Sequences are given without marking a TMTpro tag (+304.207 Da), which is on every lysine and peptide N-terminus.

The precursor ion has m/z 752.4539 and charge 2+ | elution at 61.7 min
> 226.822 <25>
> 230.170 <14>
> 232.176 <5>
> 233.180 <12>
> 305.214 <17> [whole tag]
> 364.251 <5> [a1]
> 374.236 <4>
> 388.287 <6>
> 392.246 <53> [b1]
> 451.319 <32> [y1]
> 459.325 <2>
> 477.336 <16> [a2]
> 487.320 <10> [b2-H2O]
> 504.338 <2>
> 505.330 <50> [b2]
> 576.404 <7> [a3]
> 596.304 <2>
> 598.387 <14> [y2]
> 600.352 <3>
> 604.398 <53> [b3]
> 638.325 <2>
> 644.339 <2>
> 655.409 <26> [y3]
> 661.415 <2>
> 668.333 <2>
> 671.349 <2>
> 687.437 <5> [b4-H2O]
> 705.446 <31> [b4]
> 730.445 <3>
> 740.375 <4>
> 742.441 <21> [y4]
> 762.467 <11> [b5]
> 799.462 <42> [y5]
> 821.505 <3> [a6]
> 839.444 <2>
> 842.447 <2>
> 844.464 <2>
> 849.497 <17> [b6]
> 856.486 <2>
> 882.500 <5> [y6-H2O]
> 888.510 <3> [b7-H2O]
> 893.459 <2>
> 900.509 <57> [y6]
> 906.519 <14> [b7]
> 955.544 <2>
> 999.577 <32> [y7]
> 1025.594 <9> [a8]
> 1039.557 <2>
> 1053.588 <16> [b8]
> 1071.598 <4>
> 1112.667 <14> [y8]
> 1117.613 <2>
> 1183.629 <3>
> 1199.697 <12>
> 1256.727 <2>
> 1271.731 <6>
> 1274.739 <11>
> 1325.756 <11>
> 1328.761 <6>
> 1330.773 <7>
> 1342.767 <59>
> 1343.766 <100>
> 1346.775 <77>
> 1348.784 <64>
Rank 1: SIVTGSGFK
Certainty: 99%
Mods: only the fixed ones | Molecular formula: C56[13C]14H116N12[15N]4O19 | Monoisotopic mass: 1502.8954 Da | Precursor mass error: -1.4 ppm | Intensity explained: 54% | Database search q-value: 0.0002 | Protein's organism: Bdellovibrio bacteriovorus | Neutral mass: 1502.893 Da

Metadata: Sample organism: Bdellovibrio bacteriovorus HD100. Recorded for this sample: strain: HD100 and K-12 MG1655; material: cell pellet; genotype: wild type; medium: Ca/HEPES buffer. The sample was digested using trypsin. Instrument of acquisition: Orbitrap Fusion Lumos.